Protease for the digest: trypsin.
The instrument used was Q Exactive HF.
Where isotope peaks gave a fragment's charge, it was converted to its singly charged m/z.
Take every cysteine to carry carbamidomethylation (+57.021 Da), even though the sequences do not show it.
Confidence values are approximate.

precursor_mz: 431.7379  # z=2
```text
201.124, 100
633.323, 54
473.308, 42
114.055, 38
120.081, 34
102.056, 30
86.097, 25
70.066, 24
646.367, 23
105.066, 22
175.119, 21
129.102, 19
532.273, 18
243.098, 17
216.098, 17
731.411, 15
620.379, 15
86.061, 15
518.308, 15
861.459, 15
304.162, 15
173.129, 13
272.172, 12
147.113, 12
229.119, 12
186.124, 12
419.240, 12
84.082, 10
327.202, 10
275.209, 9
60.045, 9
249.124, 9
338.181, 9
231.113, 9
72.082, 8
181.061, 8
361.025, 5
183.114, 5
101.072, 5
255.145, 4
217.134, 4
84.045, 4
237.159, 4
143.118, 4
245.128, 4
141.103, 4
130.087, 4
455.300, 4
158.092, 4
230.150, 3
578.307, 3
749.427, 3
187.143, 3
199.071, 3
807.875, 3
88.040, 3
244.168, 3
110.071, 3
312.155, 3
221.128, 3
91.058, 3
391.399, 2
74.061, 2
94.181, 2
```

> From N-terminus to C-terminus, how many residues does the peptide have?
Number of residues: 7.

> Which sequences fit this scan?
{"(+42.01)-AEFPTKK": "99%"}

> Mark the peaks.
imm P	70.066
imm T	74.061
imm E-H2O	84.045
imm K-NH3	84.082
a1	86.061
imm E	102.056
b1	114.055
imm F	120.081
y1-H2O	129.102
y1-NH3	130.087
y1	147.113
y4²⁺	237.159
b2	243.098
y2	275.209
PTK internal	327.202
y4-H2O	455.300
y4	473.308
y5	620.379
y6-H2O	731.411
y6	749.427

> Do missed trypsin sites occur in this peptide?
1 in total, after K6.

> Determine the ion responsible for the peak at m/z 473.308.
The ion y4 gives the peak at m/z 473.308; it corresponds to the last 4 residues (PTKK), charge 1+.

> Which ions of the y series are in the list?
y1, y2, y4, y5 and y6.